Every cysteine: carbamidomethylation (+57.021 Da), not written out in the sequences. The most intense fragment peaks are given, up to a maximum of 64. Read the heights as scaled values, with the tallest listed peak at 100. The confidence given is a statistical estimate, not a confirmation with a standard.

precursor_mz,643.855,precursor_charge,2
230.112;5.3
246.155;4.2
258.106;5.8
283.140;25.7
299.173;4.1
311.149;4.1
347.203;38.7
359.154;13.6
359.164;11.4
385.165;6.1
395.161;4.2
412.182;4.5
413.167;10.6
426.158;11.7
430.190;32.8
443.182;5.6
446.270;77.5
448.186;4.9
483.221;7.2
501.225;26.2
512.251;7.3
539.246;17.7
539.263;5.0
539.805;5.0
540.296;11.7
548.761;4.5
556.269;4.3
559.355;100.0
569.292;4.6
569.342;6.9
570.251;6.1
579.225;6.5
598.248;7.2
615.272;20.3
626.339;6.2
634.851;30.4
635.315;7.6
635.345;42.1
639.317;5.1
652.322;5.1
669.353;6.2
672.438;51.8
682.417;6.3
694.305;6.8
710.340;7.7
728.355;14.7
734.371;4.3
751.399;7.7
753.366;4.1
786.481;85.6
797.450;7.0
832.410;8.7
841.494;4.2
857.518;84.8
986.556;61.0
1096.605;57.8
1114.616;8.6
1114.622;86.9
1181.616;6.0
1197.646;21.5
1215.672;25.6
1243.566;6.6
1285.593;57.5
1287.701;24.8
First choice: ATQEANILVTAR, 0.99
Elemental formula: C54H95N17O19 | Theoretical neutral mass: 1285.6990 Da | Bonds covered: 10 of 11 | Protein: Band 7 protein (Amuc_0578, B2UPD8) | Protein positions: 294-305 | Taxon: Akkermansia muciniphila | Neutral mass: 1285.695 Da | Order not shown by the fragments: A11-R12
Peaks accounted for: 246.155 (y2+), 347.203 (y3+), 446.270 (y4+), 559.355 (y5+), 672.438 (y6+), 786.481 (y7+), 857.518 (y8+), 986.556 (y9+), 1114.622 (y10+), 1215.672 (y11+), 430.190 (b4+), 501.225 (b5+), 615.272 (b6+), 728.355 (b7+), 1096.605 (y10-H2O+), 1197.646 (y11-H2O+), 283.140 (b3-H2O+), 412.182 (b4-H2O+), 413.167 (b4-NH3+), 483.221 (b5-H2O+), 598.248 (b6-NH3+), 710.340 (b7-H2O+), 634.851 (precursor-H2O++), 635.345 (precursor-NH3++), 230.112 (int TQ), 258.106 (int QE), 299.173 (int ANI), 359.154 (int TQE)

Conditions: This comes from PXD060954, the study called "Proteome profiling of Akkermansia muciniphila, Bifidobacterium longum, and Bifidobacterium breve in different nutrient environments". The biological material was derived from Akkermansia muciniphila ATCC BAA-835. Recorded for this sample: strain: ATCC BAA-835; treatment: monoculture; medium: BHI base medium; material: cell pellet; time: 24 h. Cleavage enzyme: trypsin. Analysis was carried out on timsTOF Pro.